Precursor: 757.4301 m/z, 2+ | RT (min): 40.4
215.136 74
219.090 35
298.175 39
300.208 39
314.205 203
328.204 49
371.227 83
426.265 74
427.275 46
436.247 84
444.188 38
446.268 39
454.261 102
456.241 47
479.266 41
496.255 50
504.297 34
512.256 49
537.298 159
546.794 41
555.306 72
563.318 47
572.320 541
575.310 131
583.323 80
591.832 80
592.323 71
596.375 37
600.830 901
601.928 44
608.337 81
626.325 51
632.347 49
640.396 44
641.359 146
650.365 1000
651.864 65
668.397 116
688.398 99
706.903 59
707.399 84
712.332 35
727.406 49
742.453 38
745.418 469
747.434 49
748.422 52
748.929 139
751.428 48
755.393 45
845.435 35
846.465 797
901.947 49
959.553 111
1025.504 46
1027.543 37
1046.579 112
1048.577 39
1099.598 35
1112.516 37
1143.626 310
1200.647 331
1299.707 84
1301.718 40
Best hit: TLVGPSLTGIETVAR - confident, 99%
PTMs: none; Calculated mass: 1512.8512 Da; Explained intensity: 81%; Bond coverage: 11 of 14; Source protein: Head-to-tail stopper (16, Q9B0A5); Location: 35-49; Organism: Mycobacterium phage; Termini: one end was not made by the enzyme; Residues the ladder does not order: T12-R15
Peak annotations: y4 = 446.268 | y5 = 575.310 | y6 = 688.398 | y7 = 745.418 | y8 = 846.465 | y9 = 959.553 | y10 = 1046.579 | y11 = 1143.626 | y11++ = 572.320 | y12 = 1200.647 | y12++ = 600.830 | y13 = 1299.707 | y13++ = 650.365 | y14++ = 706.903 | b2 = 215.136 | b3 = 314.205 | b4 = 371.227 | b6 = 555.306 | b7 = 668.397 | y3-NH3 = 328.204 | y7-H2O = 727.406 | y11-H2O++ = 563.318 | y12-H2O++ = 591.832 | y12-NH3++ = 592.323 | y13-H2O++ = 641.359 | b6-H2O = 537.298 | b8-H2O = 751.428 | a7 = 640.396 | prec-H2O++ = 748.422 | prec-NH3++ = 748.929 | internal PSL = 298.175 | internal PSLTG = 456.241 | y14++ isotope = 707.399

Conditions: Organism: Mycobacterium phage Bxb1. Highly purified mycobacteriophage Bxb1 particles were digested to identify the proteins associated with the phage particle. A single run of purified phage particles was analysed. Experimental condition: material: purified phage particles; extract: SDS lysate, S-trap tryptic digest. Cleavage enzyme: trypsin. For these measurements the instrument was timsTOF Pro 2.